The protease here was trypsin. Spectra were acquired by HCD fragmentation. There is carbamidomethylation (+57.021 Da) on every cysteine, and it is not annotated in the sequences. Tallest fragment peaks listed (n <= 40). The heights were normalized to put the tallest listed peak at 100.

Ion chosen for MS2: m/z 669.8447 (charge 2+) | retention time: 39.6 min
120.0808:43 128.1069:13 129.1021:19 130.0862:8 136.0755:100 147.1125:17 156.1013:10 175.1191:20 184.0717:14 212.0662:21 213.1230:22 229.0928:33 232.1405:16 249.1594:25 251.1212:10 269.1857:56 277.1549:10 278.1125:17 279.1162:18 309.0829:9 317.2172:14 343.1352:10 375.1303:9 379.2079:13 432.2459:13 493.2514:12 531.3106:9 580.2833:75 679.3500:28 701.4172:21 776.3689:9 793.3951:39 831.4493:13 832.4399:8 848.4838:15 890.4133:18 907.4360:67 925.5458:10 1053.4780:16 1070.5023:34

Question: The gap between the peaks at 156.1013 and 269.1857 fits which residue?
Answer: The residue matching the gap of 113.0844 is leucine or isoleucine (L/I), residue mass 113.0841.

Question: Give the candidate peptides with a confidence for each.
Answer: (+42.01)-LLYNNVSNFGR (confidence 99%)

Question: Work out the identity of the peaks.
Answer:
175.1191  y(1)+
232.1405  y(2)+
379.2079  y(3)+
493.2514  y(4)+
580.2833  y(5)+
679.3500  y(6)+
793.3951  y(7)+
907.4360  y(8)+
1070.5023  y(9)+
156.1013  b(1)+
269.1857  b(2)+
432.2459  b(3)+
776.3689  y(7)-NH3+
890.4133  y(8)-NH3+
1053.4780  y(9)-NH3+
128.1069  a(1)+
229.0928  int NN
249.1594  int LY-CO
277.1549  int LY
278.1125  int YN
120.0808  imm. F
136.0755  imm. Y

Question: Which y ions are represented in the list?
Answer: y1, y2, y3, y4, y5, y6, y7, y8 and y9.

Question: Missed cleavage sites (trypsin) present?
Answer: Missed cleavages: none.

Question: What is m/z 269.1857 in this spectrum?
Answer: The ion at m/z 269.1857 is b(2)+, corresponding to the first 2 residues (LL), charge 1+.

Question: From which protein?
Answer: Clathrin heavy chain 1 (CLTC, Q00610), residues 1216 to 1226.